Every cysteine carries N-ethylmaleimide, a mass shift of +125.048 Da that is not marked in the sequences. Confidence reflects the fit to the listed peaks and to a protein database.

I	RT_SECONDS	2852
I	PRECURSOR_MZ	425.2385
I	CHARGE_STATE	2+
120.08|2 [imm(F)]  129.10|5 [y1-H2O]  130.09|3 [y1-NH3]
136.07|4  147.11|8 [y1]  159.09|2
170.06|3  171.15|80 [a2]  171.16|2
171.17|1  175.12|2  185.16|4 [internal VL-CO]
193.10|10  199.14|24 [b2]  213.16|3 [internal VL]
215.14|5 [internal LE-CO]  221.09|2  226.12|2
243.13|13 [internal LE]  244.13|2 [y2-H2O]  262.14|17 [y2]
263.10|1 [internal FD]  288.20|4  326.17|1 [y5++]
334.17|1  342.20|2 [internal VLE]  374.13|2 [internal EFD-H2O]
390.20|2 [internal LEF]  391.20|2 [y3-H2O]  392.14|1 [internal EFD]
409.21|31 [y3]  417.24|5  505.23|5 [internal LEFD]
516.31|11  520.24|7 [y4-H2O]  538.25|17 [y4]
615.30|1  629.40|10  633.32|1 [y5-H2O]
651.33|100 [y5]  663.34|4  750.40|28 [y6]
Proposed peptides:
1) VVLEFDK	confident, 99%
Chemical formula: C40H64N8O12; Calculated mass: 848.4644 Da; Mass error: -2.3 ppm; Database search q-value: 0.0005; Observed mass: 848.462 Da; Cleavage: one end was not made by the enzyme; Order not shown by the fragments: none

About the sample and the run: Species in the dataset: Yarrowia lipolytica and Rhodotorula toruloides. Sample conditions: strain: IFO0880; material: cells; method: label-free data-dependent acquisition, Orbitrap Fusion Lumos. Digestion: trypsin. Ions fragmented via HCD.